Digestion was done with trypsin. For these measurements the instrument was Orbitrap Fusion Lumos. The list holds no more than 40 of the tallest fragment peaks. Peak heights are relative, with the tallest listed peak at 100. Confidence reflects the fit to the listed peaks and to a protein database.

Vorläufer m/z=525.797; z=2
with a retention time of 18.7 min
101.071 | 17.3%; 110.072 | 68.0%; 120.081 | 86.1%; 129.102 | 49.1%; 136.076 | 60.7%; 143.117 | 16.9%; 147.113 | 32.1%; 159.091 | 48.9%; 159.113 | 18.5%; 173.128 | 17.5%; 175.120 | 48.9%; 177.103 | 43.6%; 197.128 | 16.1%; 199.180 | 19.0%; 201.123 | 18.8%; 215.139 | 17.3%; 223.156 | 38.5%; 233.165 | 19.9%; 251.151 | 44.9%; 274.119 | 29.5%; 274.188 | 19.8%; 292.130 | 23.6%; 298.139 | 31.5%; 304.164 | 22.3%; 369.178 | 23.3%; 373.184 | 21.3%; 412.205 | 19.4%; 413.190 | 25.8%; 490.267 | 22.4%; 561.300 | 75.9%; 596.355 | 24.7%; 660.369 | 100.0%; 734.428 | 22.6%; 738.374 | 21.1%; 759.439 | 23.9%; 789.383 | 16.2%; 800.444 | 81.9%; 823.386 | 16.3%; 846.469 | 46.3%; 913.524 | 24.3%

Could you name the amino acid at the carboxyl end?
Residue: arginine (R).

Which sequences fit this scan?
HLGFPLPNR (99%)

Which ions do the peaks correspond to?
110.07 is imm. H, 120.08 is imm. F, 175.12 is y1+, 223.16 is a2+, 251.15 is b2+, 596.36 is y5+, 800.44 is y7+, 913.52 is y8+
Likely also present: GFSVVASEVR, charge 2, m/z 525.78; its peaks: 274.19 is y2+, 292.13 is b3+, 490.27 is b5+, 561.30 is y5+, 660.37 is y6+, 759.44 is y7+, 846.47 is y8+